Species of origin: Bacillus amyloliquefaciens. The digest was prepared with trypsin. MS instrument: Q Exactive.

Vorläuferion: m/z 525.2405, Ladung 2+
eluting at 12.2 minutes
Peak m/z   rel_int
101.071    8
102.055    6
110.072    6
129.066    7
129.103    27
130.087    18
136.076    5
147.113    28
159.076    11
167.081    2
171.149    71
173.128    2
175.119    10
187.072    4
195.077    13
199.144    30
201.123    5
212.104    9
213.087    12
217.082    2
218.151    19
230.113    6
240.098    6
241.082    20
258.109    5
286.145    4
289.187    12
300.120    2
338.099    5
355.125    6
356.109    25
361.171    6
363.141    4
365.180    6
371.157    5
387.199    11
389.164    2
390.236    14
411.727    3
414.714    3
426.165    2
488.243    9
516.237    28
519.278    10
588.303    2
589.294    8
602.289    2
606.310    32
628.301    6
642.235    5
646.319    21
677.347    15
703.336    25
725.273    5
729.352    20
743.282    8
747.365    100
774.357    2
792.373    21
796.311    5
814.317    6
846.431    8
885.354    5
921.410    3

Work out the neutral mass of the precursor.
Multiplying (m/z − 1.00728) by 2 gives a neutral mass of 1048.466 Da.

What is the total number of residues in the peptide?
Peptide length = 10 residues.

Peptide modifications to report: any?
No, none to report.

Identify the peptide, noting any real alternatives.
QEDASETAAK
Assignment confidence: 0.99
Alternative assignments: none close

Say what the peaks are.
{"a1": 101.071, "immonium E": 102.055, "y1-H2O": 129.103, "y1-NH3": 130.087, "y1": 147.113, "int AS": 159.076, "int DA": 187.072, "y2-NH3": 201.123, "int SE": 217.082, "y2": 218.151, "a2": 230.113, "b2-H2O": 240.098, "b2-NH3": 241.082, "b2": 258.109, "y3": 289.187, "b3-H2O": 355.125, "b3-NH3": 356.109, "int ASET": 389.164, "y4": 390.236, "b4-H2O": 426.165, "precursor-H2O^2": 516.237, "y5": 519.278, "y6-H2O": 588.303, "y6": 606.310, "b6-H2O": 642.235, "y7": 677.347, "b7-H2O": 743.282, "y8-H2O": 774.357, "y8": 792.373, "b8-H2O": 814.317, "b9-H2O": 885.354, "y9": 921.410}

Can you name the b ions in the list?
b2.

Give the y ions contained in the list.
y1, y2, y3, y4, y5, y6, y7, y8 and y9.

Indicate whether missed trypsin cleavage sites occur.
Zero missed sites.